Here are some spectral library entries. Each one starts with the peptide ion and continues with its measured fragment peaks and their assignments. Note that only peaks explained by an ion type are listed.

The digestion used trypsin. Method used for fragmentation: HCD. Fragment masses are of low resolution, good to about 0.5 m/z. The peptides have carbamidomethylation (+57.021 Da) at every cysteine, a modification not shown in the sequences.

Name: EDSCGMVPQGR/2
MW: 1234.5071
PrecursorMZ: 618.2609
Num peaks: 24
175.2 148 y1
217.1 67 a2
227.1 78 b2-H2O
232.2 66 y2
245.1 61 b2
314.2 74 b3-H2O
343.2 40 y3-NH3
360.2 75 y3
439.3 44 y4-H2O
440.3 235 y4-NH3
441.2 58 y4-NH3 13C
457.4 999 y4
458.4 209 y4 13C
531.2 74 b5-H2O
556.4 304 y5
557.5 114 y5 13C
687.5 130 y6
688.5 52 y6 13C
744.5 340 y7
745.5 149 y7 13C
904.6 113 y8
905.6 50 y8 13C
991.7 89 y9
992.6 32 y9 13C
Assignment confidence: 99%

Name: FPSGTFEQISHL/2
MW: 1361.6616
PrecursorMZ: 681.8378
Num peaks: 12
217.1 398 a2
227.2 241 b2-H2O
245.1 275 b2
251.2 354 y2-H2O
269.2 999 y2
332.2 223 b3
356.2 575 y3
389.3 305 b4
726.5 314 y6
1031.7 271 y9
1118.8 578 y10
1119.6 259 y10 13C
Assignment confidence: 99%

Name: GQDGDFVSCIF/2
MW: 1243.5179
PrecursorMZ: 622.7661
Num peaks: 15
120.1 999 Imm-F
166.1 578 y1
169.1 162 b2-NH3
186.1 169 b2
279.2 113 y2
284.1 60 b3-NH3
301.2 45 b3
341.1 61 b4-NH3
358.2 50 b4
455.2 64 b5-H2O
456.2 89 b5-NH3
473.2 97 b5
620.4 177 b6
702.4 58 b7-NH3
719.4 70 b7
Assignment confidence: 99%

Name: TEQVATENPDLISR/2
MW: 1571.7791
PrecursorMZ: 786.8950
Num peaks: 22
175.2 277 y1
203.2 366 a2
213.2 298 b2-H2O
231.2 361 b2
262.1 248 y2
359.2 530 b3
458.3 146 b4
488.4 312 y4
700.5 363 y6
701.6 108 y6 13C
814.6 487 y7
815.6 166 y7 13C
925.6 94 y8-H2O
943.7 366 y8
944.6 97 y8 13C
1044.7 424 y9
1045.7 180 y9 13C
1097.8 223 y10-H2O
1115.8 999 y10
1116.8 462 y10 13C
1214.9 543 y11
1215.8 228 y11 13C
Assignment confidence: 99%